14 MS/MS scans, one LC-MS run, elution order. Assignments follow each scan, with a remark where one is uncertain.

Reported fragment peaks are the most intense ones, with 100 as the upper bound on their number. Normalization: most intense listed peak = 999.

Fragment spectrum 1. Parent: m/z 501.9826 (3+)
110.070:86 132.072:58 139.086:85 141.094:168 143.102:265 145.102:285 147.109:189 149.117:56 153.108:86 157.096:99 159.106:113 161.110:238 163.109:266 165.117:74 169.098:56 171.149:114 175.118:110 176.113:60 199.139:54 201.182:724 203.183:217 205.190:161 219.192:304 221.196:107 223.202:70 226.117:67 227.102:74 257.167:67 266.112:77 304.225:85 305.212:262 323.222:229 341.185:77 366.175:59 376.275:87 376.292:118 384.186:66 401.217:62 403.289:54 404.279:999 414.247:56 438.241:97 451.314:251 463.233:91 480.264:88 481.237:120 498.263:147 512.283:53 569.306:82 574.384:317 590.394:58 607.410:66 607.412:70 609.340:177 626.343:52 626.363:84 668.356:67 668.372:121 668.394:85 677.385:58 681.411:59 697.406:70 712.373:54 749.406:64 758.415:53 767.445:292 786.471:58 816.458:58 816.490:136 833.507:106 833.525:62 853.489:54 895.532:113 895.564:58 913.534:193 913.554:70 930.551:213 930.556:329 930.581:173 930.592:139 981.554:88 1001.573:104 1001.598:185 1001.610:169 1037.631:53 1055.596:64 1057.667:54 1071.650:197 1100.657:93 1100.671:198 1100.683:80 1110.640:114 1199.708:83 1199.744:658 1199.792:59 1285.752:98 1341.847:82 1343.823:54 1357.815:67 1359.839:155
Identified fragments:
whole tag	305.212
a1	376.292
b1	404.279
y1	451.314
b3	574.384
y2-NH3	590.394
y2	607.412
y4-NH3	816.490
y4	833.507
y5-NH3	913.534
y5	930.556
y6	1001.610
y7	1100.671
Candidate peptides:
1. [+304.2054]-VVAPPERK[+304.2054]: near certain, 99%
Cleavages seen: 6 of 7; Neutral mass: 1502.926 Da; Order not shown by the fragments: P5-E6

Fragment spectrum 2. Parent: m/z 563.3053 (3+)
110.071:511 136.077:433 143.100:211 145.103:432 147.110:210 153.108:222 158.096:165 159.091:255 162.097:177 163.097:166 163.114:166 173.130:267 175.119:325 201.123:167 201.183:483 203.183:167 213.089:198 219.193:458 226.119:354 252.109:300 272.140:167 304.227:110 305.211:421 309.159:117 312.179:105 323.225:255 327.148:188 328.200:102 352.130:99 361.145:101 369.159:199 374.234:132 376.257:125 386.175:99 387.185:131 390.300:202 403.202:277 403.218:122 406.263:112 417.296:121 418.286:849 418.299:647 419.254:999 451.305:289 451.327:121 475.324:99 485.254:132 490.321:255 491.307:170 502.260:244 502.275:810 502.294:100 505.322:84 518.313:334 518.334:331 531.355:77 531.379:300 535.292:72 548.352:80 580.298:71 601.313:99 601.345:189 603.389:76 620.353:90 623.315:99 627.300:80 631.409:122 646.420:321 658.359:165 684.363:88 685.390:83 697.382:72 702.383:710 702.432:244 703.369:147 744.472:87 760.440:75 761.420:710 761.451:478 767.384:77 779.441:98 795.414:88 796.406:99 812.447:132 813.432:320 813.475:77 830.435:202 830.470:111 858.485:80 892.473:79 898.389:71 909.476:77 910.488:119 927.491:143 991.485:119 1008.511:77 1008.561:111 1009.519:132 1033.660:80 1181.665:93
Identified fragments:
y1-NH3	158.096
y1	175.119
y2-NH3	272.140
whole tag	305.211
y3-NH3	386.175
a1	390.300
y3	403.202
b1	418.299
y4-NH3	485.254
y4	502.275
b2	531.379
y5	601.345
y11-NH3^2+	627.300
b3	646.420
y6-H2O	684.363
y6	702.383
b4	761.420
y7-H2O	812.447
y7-NH3	813.432
y7	830.435
b5	858.485
y8-H2O	909.476
y8-NH3	910.488
y8	927.491
Candidate peptides:
1. [+304.2054]-LIDDPQTVVNNR: near certain, 99%
Cleavages seen: 10 of 11; Neutral mass: 1686.894 Da; Order not shown by the fragments: none

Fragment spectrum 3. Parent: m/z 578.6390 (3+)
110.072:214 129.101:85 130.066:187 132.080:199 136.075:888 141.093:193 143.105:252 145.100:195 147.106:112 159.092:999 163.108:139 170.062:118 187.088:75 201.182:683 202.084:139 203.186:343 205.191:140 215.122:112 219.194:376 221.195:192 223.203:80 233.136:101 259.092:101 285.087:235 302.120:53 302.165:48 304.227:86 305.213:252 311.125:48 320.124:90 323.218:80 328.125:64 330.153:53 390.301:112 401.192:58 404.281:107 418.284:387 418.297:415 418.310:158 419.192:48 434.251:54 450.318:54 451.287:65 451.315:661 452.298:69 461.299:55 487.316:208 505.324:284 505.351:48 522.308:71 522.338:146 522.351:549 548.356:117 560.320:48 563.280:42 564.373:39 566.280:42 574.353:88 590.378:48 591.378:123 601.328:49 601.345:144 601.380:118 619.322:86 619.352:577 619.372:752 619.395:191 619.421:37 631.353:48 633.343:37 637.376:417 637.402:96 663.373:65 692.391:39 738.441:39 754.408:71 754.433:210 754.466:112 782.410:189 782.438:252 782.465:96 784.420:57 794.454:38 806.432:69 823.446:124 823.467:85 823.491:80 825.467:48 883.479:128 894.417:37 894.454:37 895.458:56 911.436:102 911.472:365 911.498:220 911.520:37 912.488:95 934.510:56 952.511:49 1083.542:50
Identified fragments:
imm Y	136.075
imm W	159.092
whole tag	305.213
a1	390.301
b1	418.297
y1	451.315
b2-H2O	487.316
b2	505.324
y2	522.351
a3	591.378
b3-H2O	601.345
b3	619.372
y3	637.376
a4	754.433
b4	782.438
y4-NH3	806.432
y4	823.467
a5	883.479
b5-NH3	894.454
b5	911.472
b5 iso1	912.488
y5-H2O	934.510
y5	952.511
Candidate peptides:
1. [+304.2054]-LSNYEWDAK[+304.2054]: near certain, 99%
Cleavages seen: 8 of 8; Neutral mass: 1732.895 Da; Order not shown by the fragments: none

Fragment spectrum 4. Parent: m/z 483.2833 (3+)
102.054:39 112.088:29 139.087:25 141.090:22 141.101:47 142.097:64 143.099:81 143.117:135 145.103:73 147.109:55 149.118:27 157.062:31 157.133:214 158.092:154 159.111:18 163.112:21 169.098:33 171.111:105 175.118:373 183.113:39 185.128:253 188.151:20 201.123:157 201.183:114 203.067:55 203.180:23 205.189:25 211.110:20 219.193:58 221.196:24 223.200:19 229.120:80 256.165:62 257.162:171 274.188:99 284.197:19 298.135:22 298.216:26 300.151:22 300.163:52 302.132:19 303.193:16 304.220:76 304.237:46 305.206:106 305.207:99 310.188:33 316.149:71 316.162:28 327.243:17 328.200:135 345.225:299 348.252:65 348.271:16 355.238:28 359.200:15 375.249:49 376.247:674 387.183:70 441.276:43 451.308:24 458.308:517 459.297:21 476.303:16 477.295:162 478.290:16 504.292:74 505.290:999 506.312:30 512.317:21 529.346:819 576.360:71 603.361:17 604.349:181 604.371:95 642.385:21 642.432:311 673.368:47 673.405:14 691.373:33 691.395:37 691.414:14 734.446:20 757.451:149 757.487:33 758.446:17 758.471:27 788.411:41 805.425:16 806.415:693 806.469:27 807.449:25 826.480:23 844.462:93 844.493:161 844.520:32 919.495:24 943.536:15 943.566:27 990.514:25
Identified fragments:
imm E	102.054
imm R-NH3	112.088
internal AV-CO	143.117
internal IA-CO	157.133
y1-NH3	158.092
internal AV	171.111
y1	175.118
internal IA	185.128
internal EV-CO	201.123
internal SD	203.067
internal EV-H2O	211.110
internal EV	229.120
internal AIA	256.165
y2-NH3	257.162
y2	274.188
internal IAV	284.197
internal EVS-H2O	298.135
internal IAI	298.216
internal DIA	300.151
internal VSD	302.132
whole tag	305.207
internal EVS	316.149
y3-NH3	328.200
y3	345.225
a1	348.252
internal AIAV	355.238
b1	376.247
internal SDIA	387.183
y4-NH3	441.276
y4	458.308
parent-H2O^3+	477.295
b2	505.290
y5-NH3	512.317
y5	529.346
a3	576.360
b3	604.371
y6	642.432
b4-H2O	673.368
b4	691.395
y7	757.451
y7 iso1	758.446
b5-H2O	788.411
b5	806.415
y8-H2O	826.480
y8	844.493
b6	919.495
y9	943.566
b7	990.514
Candidate peptides:
1. [+304.2054]-AEVSDIAIAVR: near certain, 99%
Cleavages seen: 10 of 10; Neutral mass: 1446.828 Da; Order not shown by the fragments: none

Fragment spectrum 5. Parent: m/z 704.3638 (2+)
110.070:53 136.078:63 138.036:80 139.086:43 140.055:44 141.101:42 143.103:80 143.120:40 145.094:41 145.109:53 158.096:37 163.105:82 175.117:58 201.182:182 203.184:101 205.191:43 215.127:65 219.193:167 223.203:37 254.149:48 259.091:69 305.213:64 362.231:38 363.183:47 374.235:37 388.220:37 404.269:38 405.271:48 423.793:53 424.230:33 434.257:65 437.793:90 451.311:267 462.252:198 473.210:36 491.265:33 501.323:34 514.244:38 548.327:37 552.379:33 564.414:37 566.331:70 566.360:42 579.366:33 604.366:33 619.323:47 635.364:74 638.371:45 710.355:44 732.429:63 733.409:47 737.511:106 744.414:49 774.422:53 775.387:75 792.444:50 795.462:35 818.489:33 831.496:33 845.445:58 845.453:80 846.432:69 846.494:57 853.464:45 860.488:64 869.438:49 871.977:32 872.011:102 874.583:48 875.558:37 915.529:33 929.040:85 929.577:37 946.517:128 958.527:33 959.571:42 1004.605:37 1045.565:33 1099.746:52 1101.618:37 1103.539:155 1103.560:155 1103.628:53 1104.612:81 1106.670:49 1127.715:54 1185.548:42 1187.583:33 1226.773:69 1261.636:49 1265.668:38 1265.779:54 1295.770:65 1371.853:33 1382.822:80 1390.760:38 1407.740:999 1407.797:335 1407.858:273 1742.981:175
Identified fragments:
y1-NH3	158.096
y1	175.117
whole tag	305.213
b1	362.231
y3	363.183
y4	462.252
b4	619.323
b5	732.429
b6	831.496
y8	860.488
b7	946.517
b8	1045.565
Candidate peptides:
1. [+304.2054]-GGEALVDVMGR: very likely, 90%
Cleavages seen: 8 of 10; Neutral mass: 1406.713 Da; Order not shown by the fragments: G2-E3, M9-G10

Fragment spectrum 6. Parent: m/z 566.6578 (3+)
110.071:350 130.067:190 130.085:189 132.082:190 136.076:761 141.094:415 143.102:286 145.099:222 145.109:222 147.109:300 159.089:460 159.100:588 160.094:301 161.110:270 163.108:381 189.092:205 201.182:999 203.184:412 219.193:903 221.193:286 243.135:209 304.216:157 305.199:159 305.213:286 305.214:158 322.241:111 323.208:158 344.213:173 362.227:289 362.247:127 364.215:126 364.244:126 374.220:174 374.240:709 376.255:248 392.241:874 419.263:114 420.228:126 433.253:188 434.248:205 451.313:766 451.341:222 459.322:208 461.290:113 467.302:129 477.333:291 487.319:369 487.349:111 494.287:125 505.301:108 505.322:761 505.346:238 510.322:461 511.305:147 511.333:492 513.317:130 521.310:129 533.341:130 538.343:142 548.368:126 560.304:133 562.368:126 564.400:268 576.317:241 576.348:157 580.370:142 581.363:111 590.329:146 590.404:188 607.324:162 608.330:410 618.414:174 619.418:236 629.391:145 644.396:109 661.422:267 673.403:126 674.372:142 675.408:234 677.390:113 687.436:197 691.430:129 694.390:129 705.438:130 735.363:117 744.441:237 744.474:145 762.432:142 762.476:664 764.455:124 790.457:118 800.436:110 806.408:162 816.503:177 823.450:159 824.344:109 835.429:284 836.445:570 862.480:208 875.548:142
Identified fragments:
whole tag	305.213
a1	364.244
b1	392.241
y1	451.313
a2	477.333
b2-H2O	487.319
b2	505.322
y2-H2O	562.368
y2	580.370
a3	590.404
b3	618.414
y3-NH3	677.390
b4-H2O	687.436
y3	694.390
b4	705.438
b5-H2O	744.441
b5	762.476
y4-NH3	806.408
y4	823.450
b6	875.548
Candidate peptides:
1. [+304.2054]-SLISGLENEK[+304.2054]: near certain, 99%
Cleavages seen: 9 of 9; Protein: MAR-binding filament-like protein (Ahy_A07g037363, A0A445CII2); Neutral mass: 1696.952 Da; Order not shown by the fragments: none

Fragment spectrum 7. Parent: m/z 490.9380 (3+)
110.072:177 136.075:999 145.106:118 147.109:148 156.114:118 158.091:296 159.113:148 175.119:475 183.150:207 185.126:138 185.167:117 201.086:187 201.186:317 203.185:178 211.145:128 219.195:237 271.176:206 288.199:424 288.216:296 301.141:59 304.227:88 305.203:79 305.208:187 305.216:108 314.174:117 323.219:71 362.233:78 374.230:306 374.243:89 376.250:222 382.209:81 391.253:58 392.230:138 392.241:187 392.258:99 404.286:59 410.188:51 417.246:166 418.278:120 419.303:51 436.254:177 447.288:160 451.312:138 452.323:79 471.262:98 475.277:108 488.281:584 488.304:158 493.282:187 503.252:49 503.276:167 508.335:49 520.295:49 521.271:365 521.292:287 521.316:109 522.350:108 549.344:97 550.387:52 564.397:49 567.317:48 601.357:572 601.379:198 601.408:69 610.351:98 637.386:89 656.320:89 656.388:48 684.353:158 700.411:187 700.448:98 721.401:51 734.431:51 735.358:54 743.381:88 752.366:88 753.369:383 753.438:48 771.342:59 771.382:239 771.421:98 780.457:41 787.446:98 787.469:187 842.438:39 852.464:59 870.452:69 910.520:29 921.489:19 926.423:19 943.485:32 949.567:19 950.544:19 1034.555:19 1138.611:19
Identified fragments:
imm Y	136.075
y1-NH3	158.091
y1	175.119
internal IA	185.126
internal AE	201.086
y2-NH3	271.176
y2	288.199
whole tag	305.216
internal IAE	314.174
b1	392.241
y3	417.246
y4-NH3	471.262
y4	488.281
a2	493.282
b2-H2O	503.276
b2	521.292
y5	601.357
b3	684.353
y6	700.448
a4	743.381
b4-H2O	753.369
b4	771.382
y7	787.469
b5	870.452
y8	950.544
Candidate peptides:
1. [+304.2054]-SEYSVIAELR: near certain, 99%
Cleavages seen: 9 of 9; Neutral mass: 1469.792 Da; Order not shown by the fragments: none

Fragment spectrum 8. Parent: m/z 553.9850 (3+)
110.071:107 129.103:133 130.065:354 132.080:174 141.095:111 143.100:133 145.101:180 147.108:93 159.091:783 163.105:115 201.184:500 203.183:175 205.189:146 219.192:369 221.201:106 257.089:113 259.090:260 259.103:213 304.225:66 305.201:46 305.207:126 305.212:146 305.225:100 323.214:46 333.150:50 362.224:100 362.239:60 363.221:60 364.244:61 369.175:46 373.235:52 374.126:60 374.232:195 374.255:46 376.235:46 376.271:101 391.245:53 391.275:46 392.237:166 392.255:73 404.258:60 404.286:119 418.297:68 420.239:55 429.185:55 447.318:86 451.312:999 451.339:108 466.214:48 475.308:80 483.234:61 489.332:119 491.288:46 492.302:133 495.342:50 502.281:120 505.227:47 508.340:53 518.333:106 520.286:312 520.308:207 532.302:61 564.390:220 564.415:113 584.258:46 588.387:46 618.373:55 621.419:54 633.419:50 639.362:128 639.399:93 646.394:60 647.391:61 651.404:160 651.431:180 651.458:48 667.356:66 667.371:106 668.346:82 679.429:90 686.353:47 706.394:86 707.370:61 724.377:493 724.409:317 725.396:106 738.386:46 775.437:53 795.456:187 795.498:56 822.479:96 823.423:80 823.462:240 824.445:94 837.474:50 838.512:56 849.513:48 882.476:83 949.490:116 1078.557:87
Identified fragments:
imm W	159.091
whole tag	305.212
internal QFG	333.150
a1	364.244
b1	392.237
y1	451.312
a2	492.302
b2-H2O	502.281
b2	520.308
y2	564.390
y3-H2O	633.419
a3	639.362
y3	651.431
b3	667.371
b4-H2O	706.394
b4-NH3	707.370
b4	724.409
a5	795.456
b5	823.462
b7-H2O	1078.557
Candidate peptides:
1. [+304.2054]-SQFGVWSIK[+304.2054]: near certain, 99%
Cleavages seen: 8 of 8; Neutral mass: 1658.933 Da; Order not shown by the fragments: none

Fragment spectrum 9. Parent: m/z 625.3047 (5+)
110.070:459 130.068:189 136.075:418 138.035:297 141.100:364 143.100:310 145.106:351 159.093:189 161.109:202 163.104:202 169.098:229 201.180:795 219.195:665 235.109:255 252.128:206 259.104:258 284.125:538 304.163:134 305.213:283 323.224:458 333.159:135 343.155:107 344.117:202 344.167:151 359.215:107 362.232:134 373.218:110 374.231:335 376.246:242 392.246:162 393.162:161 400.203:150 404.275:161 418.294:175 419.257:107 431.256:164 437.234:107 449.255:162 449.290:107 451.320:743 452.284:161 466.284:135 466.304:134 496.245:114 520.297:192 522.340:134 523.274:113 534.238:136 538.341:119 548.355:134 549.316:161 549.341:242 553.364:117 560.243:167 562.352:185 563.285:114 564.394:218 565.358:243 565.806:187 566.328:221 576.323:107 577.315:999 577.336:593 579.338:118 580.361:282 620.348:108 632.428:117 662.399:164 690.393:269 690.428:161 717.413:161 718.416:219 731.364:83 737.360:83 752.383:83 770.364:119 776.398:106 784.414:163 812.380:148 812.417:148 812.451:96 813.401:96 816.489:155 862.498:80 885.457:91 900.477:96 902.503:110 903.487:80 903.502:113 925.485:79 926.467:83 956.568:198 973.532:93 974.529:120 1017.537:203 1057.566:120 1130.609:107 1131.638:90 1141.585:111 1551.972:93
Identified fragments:
imm H	110.070
internal PAD	284.125
whole tag	305.213
internal NDN	344.117
y3^2+	359.215
b1	392.246
b2-H2O	431.256
b2	449.255
y1	451.320
a3	549.341
internal PADFE	560.243
y2-H2O	562.352
y7^2+	565.806
b3	577.315
y2	580.361
b4	690.393
y3	717.413
y5-NH3	885.457
y13-NH3^2+	900.477
y5	902.503
y5 iso1	903.502
b7	973.532
y6	1017.537
y7	1130.609
Candidate peptides:
1. [+304.2054]-SGQLPADFEGLNDNMVLDNAHEK[+304.2054]: near certain, 99%
Cleavages seen: 11 of 22; Neutral mass: 3121.487 Da; Order not shown by the fragments: P5-D7, F8-V16, N19-A20

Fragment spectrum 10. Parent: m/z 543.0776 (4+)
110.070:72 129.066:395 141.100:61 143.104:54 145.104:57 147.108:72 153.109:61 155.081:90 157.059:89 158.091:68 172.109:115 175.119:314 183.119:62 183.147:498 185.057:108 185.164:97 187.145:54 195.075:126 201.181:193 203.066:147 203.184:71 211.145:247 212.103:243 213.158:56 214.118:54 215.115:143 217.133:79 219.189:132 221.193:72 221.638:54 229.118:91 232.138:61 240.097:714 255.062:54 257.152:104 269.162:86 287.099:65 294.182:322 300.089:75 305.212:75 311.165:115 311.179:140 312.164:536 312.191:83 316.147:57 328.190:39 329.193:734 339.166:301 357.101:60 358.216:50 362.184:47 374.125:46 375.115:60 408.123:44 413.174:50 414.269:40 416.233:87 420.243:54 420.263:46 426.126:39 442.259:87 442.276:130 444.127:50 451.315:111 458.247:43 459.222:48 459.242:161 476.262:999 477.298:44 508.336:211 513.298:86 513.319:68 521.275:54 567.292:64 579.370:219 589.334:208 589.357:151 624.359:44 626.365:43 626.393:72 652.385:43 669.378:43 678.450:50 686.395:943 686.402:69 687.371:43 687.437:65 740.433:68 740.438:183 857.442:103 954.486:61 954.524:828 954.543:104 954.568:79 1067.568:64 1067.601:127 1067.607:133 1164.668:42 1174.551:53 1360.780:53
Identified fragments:
imm H	110.070
b1^2+	221.638
b2^2+	257.152
whole tag	305.212
a1	414.269
b5^2+	420.263
b1	442.276
y1	451.315
y2	508.336
b2	513.319
y3	579.370
b3	626.393
y4	678.450
b4	740.433
b6	954.524
b7	1067.607
b8	1164.668
b10-H2O	1360.780
Candidate peptides:
1. [+304.2054]-HALNVDIPITLVAGK[+304.2054]: near certain, 99%
Cleavages seen: 12 of 14; Protein: Beta-galactosidase (Ahy_A08g039298, A0A445BVV8); Neutral mass: 2168.281 Da; Order not shown by the fragments: I9-L11

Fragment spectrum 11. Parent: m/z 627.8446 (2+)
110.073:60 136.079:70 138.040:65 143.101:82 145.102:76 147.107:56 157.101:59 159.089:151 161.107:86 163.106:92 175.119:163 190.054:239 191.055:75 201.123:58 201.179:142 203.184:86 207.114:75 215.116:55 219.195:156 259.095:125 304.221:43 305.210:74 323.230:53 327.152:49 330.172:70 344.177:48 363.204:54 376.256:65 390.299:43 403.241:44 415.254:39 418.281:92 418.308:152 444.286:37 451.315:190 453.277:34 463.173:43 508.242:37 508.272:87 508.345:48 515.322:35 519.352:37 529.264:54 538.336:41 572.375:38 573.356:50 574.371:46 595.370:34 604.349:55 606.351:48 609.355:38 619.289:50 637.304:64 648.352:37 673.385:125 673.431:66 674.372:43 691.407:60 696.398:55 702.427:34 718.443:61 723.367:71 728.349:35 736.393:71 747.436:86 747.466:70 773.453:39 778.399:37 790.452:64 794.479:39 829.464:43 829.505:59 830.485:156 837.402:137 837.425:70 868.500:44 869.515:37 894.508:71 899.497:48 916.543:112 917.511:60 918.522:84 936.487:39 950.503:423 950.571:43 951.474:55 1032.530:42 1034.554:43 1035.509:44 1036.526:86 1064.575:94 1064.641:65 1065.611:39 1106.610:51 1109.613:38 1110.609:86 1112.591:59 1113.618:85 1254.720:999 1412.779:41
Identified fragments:
imm W	159.089
y1	175.119
y2-NH3	344.177
a1	390.299
b1	418.308
y3	508.272
b2	519.352
y4-H2O	619.289
y4	637.304
y5	736.393
b4	747.466
y6	837.425
b5	894.508
parent	1254.720
Candidate peptides:
1. [+304.2054]-LTVEFWR: very likely, 90%
Cleavages seen: 6 of 6; Neutral mass: 1253.675 Da; Order not shown by the fragments: none

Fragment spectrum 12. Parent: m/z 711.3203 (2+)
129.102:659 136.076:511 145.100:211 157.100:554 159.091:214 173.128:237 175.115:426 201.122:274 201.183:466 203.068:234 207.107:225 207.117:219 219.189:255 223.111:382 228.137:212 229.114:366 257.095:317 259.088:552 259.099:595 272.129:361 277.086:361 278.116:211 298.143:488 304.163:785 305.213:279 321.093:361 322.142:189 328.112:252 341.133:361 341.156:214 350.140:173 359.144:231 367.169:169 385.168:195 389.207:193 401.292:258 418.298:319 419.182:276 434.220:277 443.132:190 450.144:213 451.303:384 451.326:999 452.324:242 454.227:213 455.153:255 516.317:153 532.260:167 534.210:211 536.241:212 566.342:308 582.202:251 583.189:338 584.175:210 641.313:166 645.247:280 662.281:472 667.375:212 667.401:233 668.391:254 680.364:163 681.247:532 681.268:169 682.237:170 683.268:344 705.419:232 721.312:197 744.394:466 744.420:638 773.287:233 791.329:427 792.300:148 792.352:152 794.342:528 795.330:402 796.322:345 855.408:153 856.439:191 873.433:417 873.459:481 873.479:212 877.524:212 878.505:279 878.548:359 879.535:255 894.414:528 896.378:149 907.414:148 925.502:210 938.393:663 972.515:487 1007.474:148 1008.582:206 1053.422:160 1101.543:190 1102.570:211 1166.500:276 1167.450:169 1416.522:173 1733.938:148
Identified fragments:
y1	175.115
b2-CH4SO	257.095
b2	321.093
y3	401.292
b3	450.144
y4	516.317
y6	744.420
y7-H2O	855.408
y7-NH3	856.439
y7	873.459
y8	972.515
y9	1101.543
Candidate peptides:
1. [+42.0106]-MM[+15.9949]EVEPMDLLR: likely, 70%
2. [+42.0106]-M[+15.9949]MEVEPMDLLR: long shot, 20%
Neutral mass: 1420.626 Da

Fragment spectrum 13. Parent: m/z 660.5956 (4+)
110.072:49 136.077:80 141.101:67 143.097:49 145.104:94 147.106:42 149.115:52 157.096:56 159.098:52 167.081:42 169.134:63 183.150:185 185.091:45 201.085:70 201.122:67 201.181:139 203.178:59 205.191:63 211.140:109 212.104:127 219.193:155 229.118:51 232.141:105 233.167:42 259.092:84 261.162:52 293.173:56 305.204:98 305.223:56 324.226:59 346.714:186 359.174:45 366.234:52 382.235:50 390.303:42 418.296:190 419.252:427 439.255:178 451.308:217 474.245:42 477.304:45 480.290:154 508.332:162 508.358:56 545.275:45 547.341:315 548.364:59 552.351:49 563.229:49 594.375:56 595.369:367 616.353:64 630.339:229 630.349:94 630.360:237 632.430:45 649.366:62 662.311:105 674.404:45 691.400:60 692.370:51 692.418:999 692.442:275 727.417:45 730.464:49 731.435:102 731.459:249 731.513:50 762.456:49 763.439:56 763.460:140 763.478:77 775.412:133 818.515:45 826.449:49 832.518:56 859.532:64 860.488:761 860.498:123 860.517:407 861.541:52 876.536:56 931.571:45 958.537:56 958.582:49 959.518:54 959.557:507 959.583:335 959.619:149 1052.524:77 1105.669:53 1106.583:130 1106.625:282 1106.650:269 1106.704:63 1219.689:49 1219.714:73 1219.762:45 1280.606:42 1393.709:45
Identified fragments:
imm Y	136.077
y2	232.141
b1	419.252
y5	563.229
b3	630.349
y6	662.311
b4	727.417
y7	775.412
b5	826.449
y9	1052.524
y11	1280.606
y12	1393.709
Candidate peptides:
1. [+304.2054]-NPNPVPIPLIDINYLVESDGR: very likely, 90%
Cleavages seen: 11 of 20; Neutral mass: 2638.353 Da; Order not shown by the fragments: P2-N3, P6-L9, D11-I12, N13-Y14, E17-D19, G20-R21
Apparently also in the isolation window: [+304.2054]-LELAEVFLAPSGK[+304.2054]/3 at m/z 661.38, with y2 508.332, b2 547.341, y3 595.369, y4 692.418, b4 731.459, y5 763.460, b5 860.498, y6 876.536, b6 959.583, b7 1106.650, b8 1219.714

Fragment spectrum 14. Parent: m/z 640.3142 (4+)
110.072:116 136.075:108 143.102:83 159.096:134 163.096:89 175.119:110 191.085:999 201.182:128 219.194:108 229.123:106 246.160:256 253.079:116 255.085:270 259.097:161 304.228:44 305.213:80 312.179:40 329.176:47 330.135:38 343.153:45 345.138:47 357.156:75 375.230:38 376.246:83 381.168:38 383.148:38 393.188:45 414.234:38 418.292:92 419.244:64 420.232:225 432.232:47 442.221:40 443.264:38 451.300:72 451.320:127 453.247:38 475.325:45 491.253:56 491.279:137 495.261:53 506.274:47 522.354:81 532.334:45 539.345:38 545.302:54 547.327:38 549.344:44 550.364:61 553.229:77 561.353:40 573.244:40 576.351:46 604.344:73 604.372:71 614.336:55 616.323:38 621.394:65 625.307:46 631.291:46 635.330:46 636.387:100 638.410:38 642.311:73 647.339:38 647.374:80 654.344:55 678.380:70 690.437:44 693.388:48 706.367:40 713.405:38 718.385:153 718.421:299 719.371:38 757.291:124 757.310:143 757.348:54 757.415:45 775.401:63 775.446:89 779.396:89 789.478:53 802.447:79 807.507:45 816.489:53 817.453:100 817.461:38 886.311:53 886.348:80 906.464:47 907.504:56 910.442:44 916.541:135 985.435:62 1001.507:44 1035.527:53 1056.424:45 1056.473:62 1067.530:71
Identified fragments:
y1	175.119
whole tag	305.213
y3	393.188
b1	420.232
b2	491.279
y4	553.229
a3	576.351
b3	604.372
b4	718.421
y6	757.310
a5	789.478
b5	817.461
y7	886.348
b6	916.541
y8	985.435
y9	1056.473
Candidate peptides:
1. [+304.2054]-DAINVVLTSADVAVEGFC[+57.0215]MSR: near certain, 99%
Cleavages seen: 13 of 20; Neutral mass: 2557.228 Da; Order not shown by the fragments: L7-V12, G16-F17, M19-S20

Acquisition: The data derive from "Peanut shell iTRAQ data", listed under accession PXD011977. Derived from Arachis hypogaea. Sample details: run type: fraction series; material: shell; extract: high-pH reversed-phase peptide fraction; itraq channels: mixed treatment conditions. Protease used: trypsin. The peptides were measured on TripleTOF 5600.